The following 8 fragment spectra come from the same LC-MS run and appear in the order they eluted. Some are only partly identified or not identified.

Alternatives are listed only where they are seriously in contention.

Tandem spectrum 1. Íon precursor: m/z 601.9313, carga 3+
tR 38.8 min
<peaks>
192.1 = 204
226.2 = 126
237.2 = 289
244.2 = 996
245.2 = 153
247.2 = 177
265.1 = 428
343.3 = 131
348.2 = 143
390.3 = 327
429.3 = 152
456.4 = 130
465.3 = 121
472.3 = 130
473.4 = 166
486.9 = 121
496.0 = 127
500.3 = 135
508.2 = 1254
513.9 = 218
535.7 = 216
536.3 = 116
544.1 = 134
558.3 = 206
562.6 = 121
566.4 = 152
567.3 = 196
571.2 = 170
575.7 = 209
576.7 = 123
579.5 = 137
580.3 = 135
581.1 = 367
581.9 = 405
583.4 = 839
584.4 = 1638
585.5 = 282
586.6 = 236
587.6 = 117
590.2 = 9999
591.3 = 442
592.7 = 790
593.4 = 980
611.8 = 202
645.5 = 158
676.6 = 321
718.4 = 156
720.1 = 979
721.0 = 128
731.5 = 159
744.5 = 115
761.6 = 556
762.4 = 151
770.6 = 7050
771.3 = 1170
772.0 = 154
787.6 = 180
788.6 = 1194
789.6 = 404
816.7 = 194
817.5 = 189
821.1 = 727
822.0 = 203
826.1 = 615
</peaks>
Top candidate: YTTSEYNHYSEPGGAK [0.95]
Fragment matches: a2 at 237.2, b2 at 265.1, y14-H2O+++ at 508.2, y6 at 558.3, y11++ at 611.8, y12++ at 676.6, y13++ at 720.1, y14++ at 770.6

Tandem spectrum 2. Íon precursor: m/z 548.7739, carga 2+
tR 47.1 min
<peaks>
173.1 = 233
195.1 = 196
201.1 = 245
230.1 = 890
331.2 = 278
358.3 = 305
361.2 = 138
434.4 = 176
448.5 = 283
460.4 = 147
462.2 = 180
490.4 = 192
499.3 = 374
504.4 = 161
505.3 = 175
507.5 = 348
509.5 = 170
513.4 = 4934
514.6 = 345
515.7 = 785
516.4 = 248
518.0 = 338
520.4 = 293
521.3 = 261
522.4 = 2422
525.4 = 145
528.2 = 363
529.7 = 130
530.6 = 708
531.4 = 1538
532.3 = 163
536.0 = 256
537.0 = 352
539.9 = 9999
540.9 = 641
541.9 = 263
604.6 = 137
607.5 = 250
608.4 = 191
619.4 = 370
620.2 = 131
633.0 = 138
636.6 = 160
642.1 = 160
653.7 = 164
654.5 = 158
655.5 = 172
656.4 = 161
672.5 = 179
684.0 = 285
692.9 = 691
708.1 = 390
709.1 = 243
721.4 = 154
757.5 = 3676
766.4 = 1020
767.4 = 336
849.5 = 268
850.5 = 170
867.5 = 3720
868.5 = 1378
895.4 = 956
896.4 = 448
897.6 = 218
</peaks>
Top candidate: no confident match

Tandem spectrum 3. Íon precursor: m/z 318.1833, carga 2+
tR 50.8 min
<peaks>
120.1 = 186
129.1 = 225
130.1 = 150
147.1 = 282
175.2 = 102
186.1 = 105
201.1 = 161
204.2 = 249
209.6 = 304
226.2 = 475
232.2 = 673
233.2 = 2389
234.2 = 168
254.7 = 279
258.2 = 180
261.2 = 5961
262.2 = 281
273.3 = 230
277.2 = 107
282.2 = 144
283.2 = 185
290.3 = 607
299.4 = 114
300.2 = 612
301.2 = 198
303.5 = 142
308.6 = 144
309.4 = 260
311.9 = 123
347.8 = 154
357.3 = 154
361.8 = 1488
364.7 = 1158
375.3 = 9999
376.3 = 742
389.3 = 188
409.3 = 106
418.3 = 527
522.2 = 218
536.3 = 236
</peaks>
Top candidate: not identified

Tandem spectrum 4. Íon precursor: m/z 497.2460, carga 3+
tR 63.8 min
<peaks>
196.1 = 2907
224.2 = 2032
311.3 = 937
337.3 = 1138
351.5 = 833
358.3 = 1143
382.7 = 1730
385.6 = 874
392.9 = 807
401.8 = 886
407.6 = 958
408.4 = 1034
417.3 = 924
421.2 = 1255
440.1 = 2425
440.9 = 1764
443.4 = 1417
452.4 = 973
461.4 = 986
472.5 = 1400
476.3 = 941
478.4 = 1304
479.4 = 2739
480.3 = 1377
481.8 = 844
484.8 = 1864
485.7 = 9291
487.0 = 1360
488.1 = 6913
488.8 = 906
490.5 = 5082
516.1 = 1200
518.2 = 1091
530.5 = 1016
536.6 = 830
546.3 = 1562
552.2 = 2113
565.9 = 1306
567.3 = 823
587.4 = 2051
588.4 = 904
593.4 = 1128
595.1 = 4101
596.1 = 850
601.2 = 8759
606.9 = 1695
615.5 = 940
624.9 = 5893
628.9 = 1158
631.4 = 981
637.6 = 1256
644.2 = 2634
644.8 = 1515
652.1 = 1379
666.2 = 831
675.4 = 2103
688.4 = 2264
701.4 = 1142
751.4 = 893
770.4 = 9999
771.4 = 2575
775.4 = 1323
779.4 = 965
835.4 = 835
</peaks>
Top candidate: unassigned

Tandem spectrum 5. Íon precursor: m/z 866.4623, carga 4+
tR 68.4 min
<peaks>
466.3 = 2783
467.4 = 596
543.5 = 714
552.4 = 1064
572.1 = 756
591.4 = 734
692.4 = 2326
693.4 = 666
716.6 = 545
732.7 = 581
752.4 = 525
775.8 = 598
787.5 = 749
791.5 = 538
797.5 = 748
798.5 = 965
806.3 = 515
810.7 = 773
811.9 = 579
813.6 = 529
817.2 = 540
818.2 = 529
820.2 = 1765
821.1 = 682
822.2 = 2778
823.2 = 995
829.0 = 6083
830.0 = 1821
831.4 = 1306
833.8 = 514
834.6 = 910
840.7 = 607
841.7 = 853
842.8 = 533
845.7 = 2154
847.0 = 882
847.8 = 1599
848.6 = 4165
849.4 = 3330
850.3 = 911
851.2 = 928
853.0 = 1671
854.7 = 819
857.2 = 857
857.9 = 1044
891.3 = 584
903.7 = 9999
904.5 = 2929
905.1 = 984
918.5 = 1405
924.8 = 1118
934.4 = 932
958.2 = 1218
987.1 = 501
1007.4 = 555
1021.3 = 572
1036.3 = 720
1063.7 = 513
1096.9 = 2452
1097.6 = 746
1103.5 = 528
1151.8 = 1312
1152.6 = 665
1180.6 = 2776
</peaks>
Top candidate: unidentified

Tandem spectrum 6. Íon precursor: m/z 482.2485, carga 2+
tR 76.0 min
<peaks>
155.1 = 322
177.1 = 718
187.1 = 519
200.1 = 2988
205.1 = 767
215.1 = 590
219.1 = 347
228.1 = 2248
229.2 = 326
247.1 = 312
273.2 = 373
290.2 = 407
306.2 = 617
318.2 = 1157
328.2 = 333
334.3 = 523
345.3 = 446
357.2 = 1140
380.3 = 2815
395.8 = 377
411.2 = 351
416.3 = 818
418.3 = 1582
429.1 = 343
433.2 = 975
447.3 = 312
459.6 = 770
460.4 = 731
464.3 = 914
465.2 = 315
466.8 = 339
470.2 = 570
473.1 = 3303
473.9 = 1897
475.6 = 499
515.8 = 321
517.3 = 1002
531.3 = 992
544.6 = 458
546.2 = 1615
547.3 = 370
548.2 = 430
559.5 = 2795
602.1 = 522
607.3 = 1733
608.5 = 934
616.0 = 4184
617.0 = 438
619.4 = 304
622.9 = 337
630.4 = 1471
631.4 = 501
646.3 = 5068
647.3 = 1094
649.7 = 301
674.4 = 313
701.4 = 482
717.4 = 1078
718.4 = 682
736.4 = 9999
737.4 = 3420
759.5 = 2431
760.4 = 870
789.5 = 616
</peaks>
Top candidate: GFIDIQDR [0.90]
Fragment matches: a2 at 177.1, b2-H2O at 187.1, b2 at 205.1, b3 at 318.2, y6++ at 380.3, y3 at 418.3, b4 at 433.2, precursor-H2O++ at 473.1, y4 at 531.3, b5 at 546.2, b5 isotope at 547.3, y5 at 646.3, y5 isotope at 647.3, b6 at 674.4, y6 at 759.5, y6 isotope at 760.4, b7 at 789.5

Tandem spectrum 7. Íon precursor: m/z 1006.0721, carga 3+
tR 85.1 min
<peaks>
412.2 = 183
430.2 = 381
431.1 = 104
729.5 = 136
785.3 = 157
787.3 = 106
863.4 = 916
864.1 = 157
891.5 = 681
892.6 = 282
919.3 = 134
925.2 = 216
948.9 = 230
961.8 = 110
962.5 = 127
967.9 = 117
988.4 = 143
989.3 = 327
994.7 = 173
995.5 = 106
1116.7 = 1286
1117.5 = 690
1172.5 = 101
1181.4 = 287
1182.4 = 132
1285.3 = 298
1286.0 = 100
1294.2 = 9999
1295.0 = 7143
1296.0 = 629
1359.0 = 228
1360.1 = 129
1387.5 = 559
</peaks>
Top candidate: none found

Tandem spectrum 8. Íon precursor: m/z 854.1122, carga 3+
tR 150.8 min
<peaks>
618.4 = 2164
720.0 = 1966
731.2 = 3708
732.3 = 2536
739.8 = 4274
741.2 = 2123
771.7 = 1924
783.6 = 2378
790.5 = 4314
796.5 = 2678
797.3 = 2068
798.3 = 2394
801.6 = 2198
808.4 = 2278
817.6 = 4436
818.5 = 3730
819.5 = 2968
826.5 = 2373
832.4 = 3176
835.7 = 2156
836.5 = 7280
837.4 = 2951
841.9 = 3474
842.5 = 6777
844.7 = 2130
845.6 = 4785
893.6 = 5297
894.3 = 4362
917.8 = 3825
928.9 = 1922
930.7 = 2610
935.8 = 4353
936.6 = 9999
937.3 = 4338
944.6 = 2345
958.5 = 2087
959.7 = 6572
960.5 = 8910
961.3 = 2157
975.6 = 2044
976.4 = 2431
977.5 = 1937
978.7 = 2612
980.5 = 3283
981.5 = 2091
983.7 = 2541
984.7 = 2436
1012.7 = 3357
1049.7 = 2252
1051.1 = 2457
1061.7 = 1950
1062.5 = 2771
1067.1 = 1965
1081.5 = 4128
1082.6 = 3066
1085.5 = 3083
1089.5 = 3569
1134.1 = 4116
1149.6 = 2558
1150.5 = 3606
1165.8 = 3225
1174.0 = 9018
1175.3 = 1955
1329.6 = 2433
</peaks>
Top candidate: no peptide assigned

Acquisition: Taxonomy: Magallana gigas. Sample details: material: gill mitochondria; extract: phosphoprotein-enriched mitochondrial proteins. Proteins were proteolysed with trypsin. Fragmentation method: CID. The fragment scans are low resolution (about ±0.5 m/z).